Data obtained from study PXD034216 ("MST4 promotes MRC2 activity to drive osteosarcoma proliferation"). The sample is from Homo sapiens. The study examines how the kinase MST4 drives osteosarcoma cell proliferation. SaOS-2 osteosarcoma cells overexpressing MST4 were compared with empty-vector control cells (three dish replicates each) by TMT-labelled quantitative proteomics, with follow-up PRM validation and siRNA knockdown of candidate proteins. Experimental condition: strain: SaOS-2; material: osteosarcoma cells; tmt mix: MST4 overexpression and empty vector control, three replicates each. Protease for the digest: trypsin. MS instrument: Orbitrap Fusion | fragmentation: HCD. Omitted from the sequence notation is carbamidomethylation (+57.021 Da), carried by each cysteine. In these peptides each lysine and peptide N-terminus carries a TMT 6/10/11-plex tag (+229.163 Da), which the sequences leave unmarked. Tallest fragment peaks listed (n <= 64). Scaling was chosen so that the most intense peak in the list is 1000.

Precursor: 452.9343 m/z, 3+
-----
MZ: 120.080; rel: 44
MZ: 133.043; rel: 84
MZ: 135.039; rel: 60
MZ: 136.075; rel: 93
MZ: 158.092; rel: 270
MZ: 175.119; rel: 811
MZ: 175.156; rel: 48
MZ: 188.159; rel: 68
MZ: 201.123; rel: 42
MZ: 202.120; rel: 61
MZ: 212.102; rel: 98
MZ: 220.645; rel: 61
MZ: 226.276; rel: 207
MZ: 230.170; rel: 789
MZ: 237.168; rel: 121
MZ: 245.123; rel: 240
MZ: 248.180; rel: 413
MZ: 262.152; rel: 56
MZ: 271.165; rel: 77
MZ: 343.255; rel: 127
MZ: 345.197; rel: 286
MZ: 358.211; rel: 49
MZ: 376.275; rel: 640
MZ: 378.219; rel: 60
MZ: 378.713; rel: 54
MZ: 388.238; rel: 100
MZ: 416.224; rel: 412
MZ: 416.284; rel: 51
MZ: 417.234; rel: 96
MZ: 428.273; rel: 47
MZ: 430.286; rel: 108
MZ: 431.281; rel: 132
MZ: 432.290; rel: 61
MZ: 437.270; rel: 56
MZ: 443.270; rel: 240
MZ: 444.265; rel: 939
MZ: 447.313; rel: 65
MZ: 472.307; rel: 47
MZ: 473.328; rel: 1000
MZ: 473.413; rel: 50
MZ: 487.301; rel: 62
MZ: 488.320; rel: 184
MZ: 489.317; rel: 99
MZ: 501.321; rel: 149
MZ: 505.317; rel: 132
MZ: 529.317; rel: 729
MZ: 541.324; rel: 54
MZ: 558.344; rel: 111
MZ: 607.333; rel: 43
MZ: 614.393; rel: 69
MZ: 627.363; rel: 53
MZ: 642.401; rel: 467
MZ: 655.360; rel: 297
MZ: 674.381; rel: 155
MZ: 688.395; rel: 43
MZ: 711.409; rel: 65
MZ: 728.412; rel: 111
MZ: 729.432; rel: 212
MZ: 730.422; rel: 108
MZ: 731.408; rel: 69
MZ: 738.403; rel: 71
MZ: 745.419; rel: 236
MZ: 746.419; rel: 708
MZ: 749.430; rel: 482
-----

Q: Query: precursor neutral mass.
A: 1355.781 Da, obtained as 3 × (m/z − 1.00728).

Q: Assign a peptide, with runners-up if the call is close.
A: DVPNTQPK (0.99)

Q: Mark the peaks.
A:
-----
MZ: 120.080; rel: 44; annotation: ?
MZ: 133.043; rel: 84; annotation: ?
MZ: 135.039; rel: 60; annotation: ?
MZ: 136.075; rel: 93; annotation: ?
MZ: 158.092; rel: 270; annotation: ?
MZ: 175.119; rel: 811; annotation: ?
MZ: 175.156; rel: 48; annotation: ?
MZ: 188.159; rel: 68; annotation: ?
MZ: 201.123; rel: 42; annotation: ?
MZ: 202.120; rel: 61; annotation: ?
MZ: 212.102; rel: 98; annotation: ?
MZ: 220.645; rel: 61; annotation: ?
MZ: 226.276; rel: 207; annotation: ?
MZ: 230.170; rel: 789; annotation: whole tag
MZ: 237.168; rel: 121; annotation: y(2)++
MZ: 245.123; rel: 240; annotation: ?
MZ: 248.180; rel: 413; annotation: ?
MZ: 262.152; rel: 56; annotation: ?
MZ: 271.165; rel: 77; annotation: ?
MZ: 343.255; rel: 127; annotation: ?
MZ: 345.197; rel: 286; annotation: b(1)
MZ: 358.211; rel: 49; annotation: ?
MZ: 376.275; rel: 640; annotation: y(1)
MZ: 378.219; rel: 60; annotation: ?
MZ: 378.713; rel: 54; annotation: ?
MZ: 388.238; rel: 100; annotation: ?
MZ: 416.224; rel: 412; annotation: ?
MZ: 416.284; rel: 51; annotation: ?
MZ: 417.234; rel: 96; annotation: ?
MZ: 428.273; rel: 47; annotation: ?
MZ: 430.286; rel: 108; annotation: ?
MZ: 431.281; rel: 132; annotation: ?
MZ: 432.290; rel: 61; annotation: ?
MZ: 437.270; rel: 56; annotation: ?
MZ: 443.270; rel: 240; annotation: ?
MZ: 444.265; rel: 939; annotation: b(2)
MZ: 447.313; rel: 65; annotation: ?
MZ: 472.307; rel: 47; annotation: ?
MZ: 473.328; rel: 1000; annotation: y(2)
MZ: 473.413; rel: 50; annotation: ?
MZ: 487.301; rel: 62; annotation: ?
MZ: 488.320; rel: 184; annotation: ?
MZ: 489.317; rel: 99; annotation: ?
MZ: 501.321; rel: 149; annotation: ?
MZ: 505.317; rel: 132; annotation: ?
MZ: 529.317; rel: 729; annotation: ?
MZ: 541.324; rel: 54; annotation: ?
MZ: 558.344; rel: 111; annotation: ?
MZ: 607.333; rel: 43; annotation: ?
MZ: 614.393; rel: 69; annotation: ?
MZ: 627.363; rel: 53; annotation: a(4)
MZ: 642.401; rel: 467; annotation: ?
MZ: 655.360; rel: 297; annotation: b(4)
MZ: 674.381; rel: 155; annotation: ?
MZ: 688.395; rel: 43; annotation: ?
MZ: 711.409; rel: 65; annotation: ?
MZ: 728.412; rel: 111; annotation: ?
MZ: 729.432; rel: 212; annotation: ?
MZ: 730.422; rel: 108; annotation: ?
MZ: 731.408; rel: 69; annotation: ?
MZ: 738.403; rel: 71; annotation: b(5)-H2O
MZ: 745.419; rel: 236; annotation: ?
MZ: 746.419; rel: 708; annotation: ?
MZ: 749.430; rel: 482; annotation: ?
-----

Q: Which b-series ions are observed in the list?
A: b1, b2 and b4.

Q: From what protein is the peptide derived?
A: Melanoma-associated antigen D1 (MAGED1, Q9Y5V3), residues 102 to 109.

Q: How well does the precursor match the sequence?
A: From the calculated m/z, 452.9344, an error of -0.3 ppm follows.